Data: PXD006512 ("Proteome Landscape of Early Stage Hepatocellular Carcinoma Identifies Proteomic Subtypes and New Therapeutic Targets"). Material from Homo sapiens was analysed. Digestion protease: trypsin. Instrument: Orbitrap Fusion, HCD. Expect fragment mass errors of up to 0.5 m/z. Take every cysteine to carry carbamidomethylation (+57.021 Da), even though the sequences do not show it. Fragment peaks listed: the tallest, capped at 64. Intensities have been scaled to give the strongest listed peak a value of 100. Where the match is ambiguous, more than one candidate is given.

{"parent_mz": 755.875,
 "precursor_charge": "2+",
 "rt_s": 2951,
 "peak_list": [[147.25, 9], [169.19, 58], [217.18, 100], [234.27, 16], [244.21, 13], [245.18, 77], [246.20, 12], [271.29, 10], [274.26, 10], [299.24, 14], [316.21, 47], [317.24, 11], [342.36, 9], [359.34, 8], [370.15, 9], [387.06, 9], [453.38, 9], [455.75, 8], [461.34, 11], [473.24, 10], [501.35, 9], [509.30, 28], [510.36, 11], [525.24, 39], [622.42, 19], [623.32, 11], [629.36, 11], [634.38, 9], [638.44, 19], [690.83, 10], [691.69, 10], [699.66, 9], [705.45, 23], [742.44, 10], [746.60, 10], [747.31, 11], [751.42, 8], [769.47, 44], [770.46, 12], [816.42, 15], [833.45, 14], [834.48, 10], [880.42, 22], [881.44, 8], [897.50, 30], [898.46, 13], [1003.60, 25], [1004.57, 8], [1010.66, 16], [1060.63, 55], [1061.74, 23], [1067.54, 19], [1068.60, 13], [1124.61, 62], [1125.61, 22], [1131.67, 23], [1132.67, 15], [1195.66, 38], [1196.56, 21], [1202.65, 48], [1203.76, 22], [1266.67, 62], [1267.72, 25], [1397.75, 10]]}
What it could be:
1. IMAAGGLQMIGSM(+15.99)SK	leaning
2. IMAAGGLQM(+15.99)IGSMSK	doubtful
The site of the modification is ambiguous.
From protein: Alanine--glyoxylate aminotransferase (AGXT, P21549)
Protein positions: 37-51
Neutral mass: 1509.735 Da
Peak assignments under the best match: {"y1+": 147.25, "a2+": 217.18, "y2+": 234.27, "b2+": 245.18, "b3+": 316.21, "a4+": 359.34, "a6+": 473.24, "b6+": 501.35, "y5+": 525.24, "y6+": 638.44, "y14++": 699.66, "b8+": 742.44, "y7-H2O+": 751.42, "y7+": 769.47, "y7+ M+1": 770.46, "y8-NH3+": 880.42, "y8-NH3+ M+1": 881.44, "y8+": 897.50, "y8+ M+1": 898.46, "y9+": 1010.66, "y10+": 1067.54, "y10+ M+1": 1068.60, "y11+": 1124.61, "y11+ M+1": 1125.61, "y12+": 1195.66, "y12+ M+1": 1196.56, "y13+": 1266.67, "y13+ M+1": 1267.72, "y14+": 1397.75}